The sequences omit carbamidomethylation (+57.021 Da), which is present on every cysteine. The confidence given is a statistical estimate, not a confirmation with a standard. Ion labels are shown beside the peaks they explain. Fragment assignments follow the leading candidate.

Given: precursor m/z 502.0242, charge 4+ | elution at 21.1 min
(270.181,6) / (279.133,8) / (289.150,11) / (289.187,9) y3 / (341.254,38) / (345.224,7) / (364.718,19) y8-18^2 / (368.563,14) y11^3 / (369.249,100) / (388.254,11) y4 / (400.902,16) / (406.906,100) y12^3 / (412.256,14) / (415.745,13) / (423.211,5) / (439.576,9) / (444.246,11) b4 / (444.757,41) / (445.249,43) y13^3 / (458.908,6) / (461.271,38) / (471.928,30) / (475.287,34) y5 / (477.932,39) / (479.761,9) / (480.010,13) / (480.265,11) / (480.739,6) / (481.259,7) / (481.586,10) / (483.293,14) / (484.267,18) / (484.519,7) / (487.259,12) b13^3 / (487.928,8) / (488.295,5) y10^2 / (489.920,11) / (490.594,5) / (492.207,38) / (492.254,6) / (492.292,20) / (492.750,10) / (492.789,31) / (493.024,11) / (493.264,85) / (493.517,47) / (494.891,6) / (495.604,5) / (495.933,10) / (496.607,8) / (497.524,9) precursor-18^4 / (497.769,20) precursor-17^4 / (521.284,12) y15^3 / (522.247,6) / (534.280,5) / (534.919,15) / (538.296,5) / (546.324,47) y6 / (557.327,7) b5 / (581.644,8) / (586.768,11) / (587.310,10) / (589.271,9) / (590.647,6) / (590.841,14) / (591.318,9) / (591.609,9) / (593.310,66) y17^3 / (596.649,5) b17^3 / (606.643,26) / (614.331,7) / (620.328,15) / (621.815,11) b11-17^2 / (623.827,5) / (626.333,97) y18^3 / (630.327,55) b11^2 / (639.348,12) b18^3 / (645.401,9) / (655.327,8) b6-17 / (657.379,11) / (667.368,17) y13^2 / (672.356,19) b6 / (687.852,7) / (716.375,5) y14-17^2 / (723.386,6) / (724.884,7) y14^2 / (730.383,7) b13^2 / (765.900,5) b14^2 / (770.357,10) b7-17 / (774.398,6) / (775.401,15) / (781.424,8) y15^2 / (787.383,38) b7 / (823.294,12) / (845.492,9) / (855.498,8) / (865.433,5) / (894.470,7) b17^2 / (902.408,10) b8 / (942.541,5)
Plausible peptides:
* KVSELDDDKTKTVASVAKA (near certain, 99%)
Calculated mass: 2004.0739 Da | Matched intensity: 42% | Backbone bonds with an ion: 15 of 18 | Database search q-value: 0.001 | Organism: Chlamydomonas reinhardtii | Cleavage: one end was not made by the enzyme | Residues whose order the peaks leave open: S3-E4, T10-K11, T12-V13

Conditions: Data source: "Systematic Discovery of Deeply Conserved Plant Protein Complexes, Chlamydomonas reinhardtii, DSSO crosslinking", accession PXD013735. Sample: Chlamydomonas reinhardtii. Sample conditions: run type: fraction series; strain: UTEX 90; material: whole-cell native extract; treatment: DSSO crosslinking (0.5 mM, 1 hour); extract: size exclusion chromatography fraction of native extract; fraction: SEC fraction 10. Enzymatic digestion was performed using chymotrypsin. Instrument = Orbitrap Fusion Lumos; fragmentation = CID.